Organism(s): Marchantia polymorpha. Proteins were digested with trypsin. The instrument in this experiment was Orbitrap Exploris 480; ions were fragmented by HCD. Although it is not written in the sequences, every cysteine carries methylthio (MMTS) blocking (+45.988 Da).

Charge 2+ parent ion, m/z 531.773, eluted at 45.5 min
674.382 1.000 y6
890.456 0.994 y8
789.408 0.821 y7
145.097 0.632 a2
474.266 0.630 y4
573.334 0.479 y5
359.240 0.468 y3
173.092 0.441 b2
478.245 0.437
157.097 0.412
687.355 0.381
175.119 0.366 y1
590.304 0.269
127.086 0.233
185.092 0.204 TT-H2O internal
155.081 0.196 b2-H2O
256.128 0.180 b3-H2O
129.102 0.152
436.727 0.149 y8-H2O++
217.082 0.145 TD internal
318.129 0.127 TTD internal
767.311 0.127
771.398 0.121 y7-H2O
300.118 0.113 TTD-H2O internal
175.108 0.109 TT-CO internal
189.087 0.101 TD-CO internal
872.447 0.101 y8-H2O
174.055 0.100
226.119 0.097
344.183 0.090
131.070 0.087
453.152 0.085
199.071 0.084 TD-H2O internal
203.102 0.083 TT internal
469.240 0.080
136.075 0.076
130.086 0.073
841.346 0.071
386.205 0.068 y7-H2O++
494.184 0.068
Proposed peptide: ATTDTVDALR
Estimated probability: 99%
Theoretical neutral mass: 1061.5353 Da | Backbone bonds with an ion: 7 of 9 | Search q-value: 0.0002 | Taxon: Marchantia polymorpha | Neutral mass: 1061.531 Da